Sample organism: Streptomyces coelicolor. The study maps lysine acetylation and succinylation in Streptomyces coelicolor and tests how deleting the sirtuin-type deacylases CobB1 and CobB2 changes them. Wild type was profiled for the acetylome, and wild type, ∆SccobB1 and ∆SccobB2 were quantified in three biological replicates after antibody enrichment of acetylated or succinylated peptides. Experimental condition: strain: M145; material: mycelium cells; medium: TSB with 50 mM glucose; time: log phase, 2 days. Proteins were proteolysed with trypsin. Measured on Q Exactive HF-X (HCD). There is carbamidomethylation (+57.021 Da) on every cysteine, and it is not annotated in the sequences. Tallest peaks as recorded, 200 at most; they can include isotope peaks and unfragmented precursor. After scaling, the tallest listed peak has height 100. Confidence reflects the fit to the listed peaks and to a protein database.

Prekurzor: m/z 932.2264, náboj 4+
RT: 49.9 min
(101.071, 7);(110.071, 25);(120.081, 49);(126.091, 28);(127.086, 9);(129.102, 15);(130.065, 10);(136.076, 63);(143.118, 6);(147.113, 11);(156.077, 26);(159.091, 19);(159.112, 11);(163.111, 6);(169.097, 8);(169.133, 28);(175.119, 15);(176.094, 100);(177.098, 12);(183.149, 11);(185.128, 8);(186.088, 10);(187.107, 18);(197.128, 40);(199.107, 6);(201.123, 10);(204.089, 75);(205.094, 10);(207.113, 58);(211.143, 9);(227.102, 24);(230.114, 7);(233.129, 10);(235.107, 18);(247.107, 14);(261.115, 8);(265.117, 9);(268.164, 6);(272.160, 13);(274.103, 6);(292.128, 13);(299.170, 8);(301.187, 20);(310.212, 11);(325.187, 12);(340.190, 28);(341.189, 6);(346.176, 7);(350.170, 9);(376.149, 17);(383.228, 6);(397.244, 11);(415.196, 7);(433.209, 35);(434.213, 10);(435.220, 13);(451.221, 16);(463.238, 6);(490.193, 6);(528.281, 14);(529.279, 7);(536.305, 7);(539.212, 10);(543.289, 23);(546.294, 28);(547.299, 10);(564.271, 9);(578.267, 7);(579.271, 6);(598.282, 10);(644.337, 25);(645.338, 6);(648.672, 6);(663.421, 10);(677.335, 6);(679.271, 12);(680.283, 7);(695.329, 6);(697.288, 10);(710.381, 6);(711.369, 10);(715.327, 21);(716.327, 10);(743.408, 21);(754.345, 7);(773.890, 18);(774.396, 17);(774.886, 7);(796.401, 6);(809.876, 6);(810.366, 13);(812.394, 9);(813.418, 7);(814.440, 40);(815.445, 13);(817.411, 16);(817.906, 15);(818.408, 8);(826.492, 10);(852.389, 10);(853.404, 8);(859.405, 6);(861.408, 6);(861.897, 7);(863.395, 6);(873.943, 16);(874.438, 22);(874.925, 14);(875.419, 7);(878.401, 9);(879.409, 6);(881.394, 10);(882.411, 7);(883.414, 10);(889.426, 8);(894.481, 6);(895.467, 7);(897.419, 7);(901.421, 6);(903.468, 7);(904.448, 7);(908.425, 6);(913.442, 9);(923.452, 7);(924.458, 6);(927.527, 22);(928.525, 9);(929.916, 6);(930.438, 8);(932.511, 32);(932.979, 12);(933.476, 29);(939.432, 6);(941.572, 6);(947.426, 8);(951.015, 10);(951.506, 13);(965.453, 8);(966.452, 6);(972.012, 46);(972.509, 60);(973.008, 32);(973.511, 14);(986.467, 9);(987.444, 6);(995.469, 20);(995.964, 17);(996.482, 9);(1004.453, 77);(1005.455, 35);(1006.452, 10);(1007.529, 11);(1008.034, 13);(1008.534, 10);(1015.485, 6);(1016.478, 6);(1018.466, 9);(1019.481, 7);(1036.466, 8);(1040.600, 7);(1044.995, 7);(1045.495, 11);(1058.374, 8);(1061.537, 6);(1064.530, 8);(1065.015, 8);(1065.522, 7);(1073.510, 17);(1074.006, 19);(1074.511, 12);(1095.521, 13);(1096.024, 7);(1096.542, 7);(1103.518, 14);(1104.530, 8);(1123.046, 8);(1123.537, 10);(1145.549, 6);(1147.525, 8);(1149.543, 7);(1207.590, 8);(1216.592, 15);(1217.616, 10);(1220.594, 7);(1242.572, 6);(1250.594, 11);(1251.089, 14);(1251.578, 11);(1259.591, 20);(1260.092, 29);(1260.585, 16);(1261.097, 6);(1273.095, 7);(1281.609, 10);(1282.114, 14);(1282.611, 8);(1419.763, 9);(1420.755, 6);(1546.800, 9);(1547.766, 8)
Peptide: SVYTLPELPYDYSALAPVISPEIIELHHDK(ac)HH - probable, 90%
PTMs: acetylation on K30; Formula: C173H257N41O51; Theoretical neutral mass: 3724.8777 Da; Error: -0.3 ppm; Explained intensity: 29%; From protein: Superoxide dismutase [Fe-Zn] 1 (sodF1, O51917); Protein positions: 2-33; Specificity: one end was not made by the enzyme; Order taken from the database: S1-V2, L5-L8, P9-L15, P17-V18, P21-I23, I24-E25, K30-H31
Fragment assignments:
y(1): 156.077
y(3): 463.238
y(4): 578.267
y(5): 715.327
y(6): 852.389
y(7): 965.453
y(9): 1207.590
y(12): 1546.800
y(12)^2: 773.890
y(13)^2: 817.411
y(14)^2: 873.943
y(16)^2: 972.012
y(17)^2: 1007.529
b(2): 187.107
b(3): 350.170
b(4): 451.221
b(8): 903.468
b(2)-H2O: 169.097
b(4)-H2O: 433.209
b(5)-H2O: 546.294
a(2): 159.112
int. APV: 268.164
int. SAL: 272.160
int. PVI: 310.212
int. LPE: 340.190
int. PYD: 376.149
int. PVIS: 397.244
int. YSAL: 435.220
int. PYDY: 539.212
immonium H: 110.071
immonium K(ac)-NH3: 126.091
immonium Y: 136.076
immonium K(ac): 143.118
int. LPE M+1: 341.189
b(4)-H2O M+1: 434.213
b(5)-H2O M+1: 547.299
y(5) M+1: 716.327
y(12)^2 M+1: 774.396
y(13)^2 M+1: 817.906
y(13)^2 M+2: 818.408
y(14)^2 M+1: 874.438
y(7) M+1: 966.452
y(16)^2 M+1: 972.509
y(16)^2 M+2: 973.008
y(16)^2 M+3: 973.511
y(17)^2 M+1: 1008.034
y(17)^2 M+2: 1008.534